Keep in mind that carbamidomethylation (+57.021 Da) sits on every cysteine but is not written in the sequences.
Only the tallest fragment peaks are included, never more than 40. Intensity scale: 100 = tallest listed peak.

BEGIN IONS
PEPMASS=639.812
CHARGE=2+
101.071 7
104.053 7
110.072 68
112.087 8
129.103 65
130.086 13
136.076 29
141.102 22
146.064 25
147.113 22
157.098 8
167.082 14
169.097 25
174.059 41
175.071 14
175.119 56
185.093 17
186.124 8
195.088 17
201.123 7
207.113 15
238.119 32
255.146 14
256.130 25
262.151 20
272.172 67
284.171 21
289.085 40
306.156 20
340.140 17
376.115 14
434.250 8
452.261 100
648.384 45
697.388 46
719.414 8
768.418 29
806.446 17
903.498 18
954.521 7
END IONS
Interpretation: (ac)-MDSPSAPVPAHK
Confidence: 0.99
Calculated monoisotopic mass: 1277.6074 Da; Share of listed intensity explained: 65%; Bond coverage: 9 of 11; Source protein: NAD-specific glutamate dehydrogenase (gdh-1, P00365); Taxon: Neurospora crassa; Observed mass: 1277.609 Da
Peak annotations: 147.113 y1; 284.171 y2; 452.261 y4; 648.384 y6; 719.414 y7; 806.446 y8; 903.498 y9; 174.059 b1; 289.085 b2; 376.115 b3; 129.103 y1-H2O; 130.086 y1-NH3; 434.250 y4-H2O; 146.064 a1; 141.102 internal AP-CO; 157.098 internal SP-CO; 167.082 internal SP-H2O; 169.097 internal AP; 185.093 internal SP; 238.119 internal PSA-H2O; 256.130 internal PSA; 306.156 internal PAH; 104.053 imm M; 110.072 imm H

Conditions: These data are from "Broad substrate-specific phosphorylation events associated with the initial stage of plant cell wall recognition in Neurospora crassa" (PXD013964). Source organism: Neurospora crassa. Conditions of this sample: strain: FGSC 2489; genotype: wild type; medium: Vogel's salts, pre-grown on 2% sucrose; treatment: D-galacturonic acid + L-rhamnose; dose: 1 mM each; time: 2 minute. enzyme=trypsin. The peptides were measured on Q Exactive.